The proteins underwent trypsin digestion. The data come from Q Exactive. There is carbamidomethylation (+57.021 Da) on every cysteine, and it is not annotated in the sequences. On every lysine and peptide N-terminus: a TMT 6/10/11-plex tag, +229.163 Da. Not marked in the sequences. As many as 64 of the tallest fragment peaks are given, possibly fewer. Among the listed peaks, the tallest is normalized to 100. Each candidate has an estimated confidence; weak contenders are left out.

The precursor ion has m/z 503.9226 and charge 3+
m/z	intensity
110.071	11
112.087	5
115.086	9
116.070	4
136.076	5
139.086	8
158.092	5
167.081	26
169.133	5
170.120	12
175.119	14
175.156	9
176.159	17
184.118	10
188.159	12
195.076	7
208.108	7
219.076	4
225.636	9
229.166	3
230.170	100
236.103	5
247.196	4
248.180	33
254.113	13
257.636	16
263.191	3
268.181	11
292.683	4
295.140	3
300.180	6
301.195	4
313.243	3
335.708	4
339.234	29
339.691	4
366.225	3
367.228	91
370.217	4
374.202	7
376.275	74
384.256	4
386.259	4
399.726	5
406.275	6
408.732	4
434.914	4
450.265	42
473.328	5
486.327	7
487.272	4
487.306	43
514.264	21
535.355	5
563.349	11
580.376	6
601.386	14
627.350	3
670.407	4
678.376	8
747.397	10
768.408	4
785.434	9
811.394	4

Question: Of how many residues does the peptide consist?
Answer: It contains 8 residues.

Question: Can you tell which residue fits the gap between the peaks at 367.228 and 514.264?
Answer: The observed gap, 147.036, agrees with the residue mass of methionine (M) with oxidation, 147.035.

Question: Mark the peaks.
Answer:
mz,ion
376.28,y1
601.39,y3
301.20,y3²⁺
295.14,y5³⁺
367.23,b1
184.12,b1²⁺
514.26,b2
257.64,b2²⁺
627.35,b3
487.31,y2-NH3
292.68,y3-NH3²⁺
670.41,y4-H3PO4
335.71,y4-H3PO4²⁺
785.43,y5-H3PO4
450.27,b2-CH4SO
563.35,b3-CH4SO
678.38,b4-CH4SO
811.39,b5-H3PO4
339.23,a1
110.07,imm H
230.17,whole tag

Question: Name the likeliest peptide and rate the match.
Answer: HM(ox)LDS(ph)PQK, near certain